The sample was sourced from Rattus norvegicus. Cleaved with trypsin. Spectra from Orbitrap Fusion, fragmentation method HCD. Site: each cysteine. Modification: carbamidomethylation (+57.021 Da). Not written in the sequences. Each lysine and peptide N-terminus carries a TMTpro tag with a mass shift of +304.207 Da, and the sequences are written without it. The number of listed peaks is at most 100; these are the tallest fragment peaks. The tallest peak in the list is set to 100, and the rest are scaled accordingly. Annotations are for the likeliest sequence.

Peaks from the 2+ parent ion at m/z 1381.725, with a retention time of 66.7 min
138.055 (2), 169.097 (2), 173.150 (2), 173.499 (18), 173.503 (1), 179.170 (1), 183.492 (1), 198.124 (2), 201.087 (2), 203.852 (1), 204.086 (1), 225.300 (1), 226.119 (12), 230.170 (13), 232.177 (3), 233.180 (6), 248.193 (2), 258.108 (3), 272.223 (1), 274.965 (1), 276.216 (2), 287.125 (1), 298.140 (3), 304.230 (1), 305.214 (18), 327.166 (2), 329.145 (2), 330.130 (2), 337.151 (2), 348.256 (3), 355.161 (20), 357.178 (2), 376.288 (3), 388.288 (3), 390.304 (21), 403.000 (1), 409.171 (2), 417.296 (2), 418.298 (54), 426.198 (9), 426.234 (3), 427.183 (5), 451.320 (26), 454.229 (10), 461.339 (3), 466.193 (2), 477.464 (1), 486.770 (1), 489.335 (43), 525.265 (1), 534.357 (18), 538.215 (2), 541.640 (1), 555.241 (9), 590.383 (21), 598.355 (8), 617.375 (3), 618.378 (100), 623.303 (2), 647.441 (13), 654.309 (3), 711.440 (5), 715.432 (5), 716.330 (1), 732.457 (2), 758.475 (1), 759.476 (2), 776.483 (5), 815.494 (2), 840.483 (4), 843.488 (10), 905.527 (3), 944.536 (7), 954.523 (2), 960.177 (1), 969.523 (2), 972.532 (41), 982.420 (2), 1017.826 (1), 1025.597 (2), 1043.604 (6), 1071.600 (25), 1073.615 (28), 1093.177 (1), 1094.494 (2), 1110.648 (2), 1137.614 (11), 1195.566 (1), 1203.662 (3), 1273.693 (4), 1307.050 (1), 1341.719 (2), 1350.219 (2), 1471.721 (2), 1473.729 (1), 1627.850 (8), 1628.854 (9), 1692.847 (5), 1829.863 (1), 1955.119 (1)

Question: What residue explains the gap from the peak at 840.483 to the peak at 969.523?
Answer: The step is 129.040; glutamate (E) has residue mass 129.043 and matches it.

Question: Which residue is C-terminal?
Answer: K (lysine).

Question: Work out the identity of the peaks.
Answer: 451.320 is y1 +K | 598.355 is y2 +M[+15.9949] | 711.440 is y3 +L | 840.483 is y4 +E | 969.523 is y5 +E | 1137.614 is y7 +PA | 418.298 is b1 +L | 489.335 is b2 +A | 618.378 is b3 +E | 715.432 is b4 +P | 843.488 is b5 +Q | 972.532 is b6 +E | 1071.600 is b7 +V | 534.357 is y2-CH4SO | 647.441 is y3-CH4SO | 776.483 is y4-CH4SO | 905.527 is y5-CH4SO | 1073.615 is y7-CH4SO | 1273.693 is y9-CH4SO | 1627.850 is y12-CH4SO | 954.523 is b6-H2O | 390.304 is a1 | 461.339 is a2 | 590.383 is a3 | 815.494 is a5 | 944.536 is a6 | 1043.604 is a7 | 169.097 is int PA | 198.124 is int PQ-CO | 201.087 is int AE | 226.119 is int PQ | 258.108 is int QE | 298.140 is int AEP | 329.145 is int QEA | 330.130 is int EAE | 337.151 is int EPQ-H2O | 355.161 is int EPQ | 357.178 is int QEV | 426.198 is int AEPQ | 427.183 is int EAEP | 454.229 is int PQEV | 555.241 is int PQEAE | 305.214 is tag ion | 1628.854 is y12-CH4SO M+1

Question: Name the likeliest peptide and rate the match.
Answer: LAEPQEVPQEAEPAEELM[+15.9949]K
Match confidence: high
Lower-ranked matches: none

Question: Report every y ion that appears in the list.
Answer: y1, y2, y3, y4, y5 and y7.